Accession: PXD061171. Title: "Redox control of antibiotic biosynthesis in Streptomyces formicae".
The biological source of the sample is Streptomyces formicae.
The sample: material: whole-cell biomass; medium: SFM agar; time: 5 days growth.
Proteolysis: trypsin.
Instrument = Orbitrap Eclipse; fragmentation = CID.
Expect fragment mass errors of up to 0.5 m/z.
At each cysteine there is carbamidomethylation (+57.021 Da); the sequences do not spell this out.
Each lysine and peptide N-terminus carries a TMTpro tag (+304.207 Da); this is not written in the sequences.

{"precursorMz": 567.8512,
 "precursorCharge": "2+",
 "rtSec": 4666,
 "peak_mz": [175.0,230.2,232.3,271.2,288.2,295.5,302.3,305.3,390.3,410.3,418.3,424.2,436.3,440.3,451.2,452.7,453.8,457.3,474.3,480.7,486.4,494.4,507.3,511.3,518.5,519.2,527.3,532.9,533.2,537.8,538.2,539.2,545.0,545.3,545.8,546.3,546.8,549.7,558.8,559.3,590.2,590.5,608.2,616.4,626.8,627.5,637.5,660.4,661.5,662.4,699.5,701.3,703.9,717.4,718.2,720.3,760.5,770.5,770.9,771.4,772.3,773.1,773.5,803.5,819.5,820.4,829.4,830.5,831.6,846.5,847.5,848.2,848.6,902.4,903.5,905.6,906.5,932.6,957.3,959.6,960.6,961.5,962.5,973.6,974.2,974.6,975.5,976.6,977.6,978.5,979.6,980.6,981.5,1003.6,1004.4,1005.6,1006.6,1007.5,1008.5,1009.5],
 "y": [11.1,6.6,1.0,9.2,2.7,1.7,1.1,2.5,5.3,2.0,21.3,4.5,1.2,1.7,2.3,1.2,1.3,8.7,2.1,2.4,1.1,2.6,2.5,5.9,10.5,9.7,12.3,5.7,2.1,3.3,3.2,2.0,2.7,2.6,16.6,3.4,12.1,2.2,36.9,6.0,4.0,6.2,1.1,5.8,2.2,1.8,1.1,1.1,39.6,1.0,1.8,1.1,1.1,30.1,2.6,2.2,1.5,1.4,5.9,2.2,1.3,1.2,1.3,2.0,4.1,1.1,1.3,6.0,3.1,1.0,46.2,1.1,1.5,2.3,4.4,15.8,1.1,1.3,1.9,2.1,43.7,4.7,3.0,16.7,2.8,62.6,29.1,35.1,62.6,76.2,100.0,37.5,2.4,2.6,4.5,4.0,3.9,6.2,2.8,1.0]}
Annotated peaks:
* 175.0 = y1+
* 288.2 = y2+
* 474.3 = y3+
* 545.3 = y4+
* 616.4 = y5+
* 717.4 = y6+
* 418.3 = b1+
* 519.2 = b2+
* 590.5 = b3+
* 661.5 = b4+
* 847.5 = b5+
* 960.6 = b6+
* 271.2 = y2-NH3+
* 457.3 = y3-NH3+
* 527.3 = y4-H2O+
* 390.3 = a1+
* 819.5 = a5+
* 558.8 = prec-H2O++
* 662.4 = b4+ M+1
* 718.2 = y6+ M+1
* 961.5 = b6+ M+1
Candidates:
  LTAAWLR (firm)
Theoretical neutral mass: 1133.6882 Da; Error: -0.3 ppm; Observed mass: 1133.688 Da; Order taken from the database: none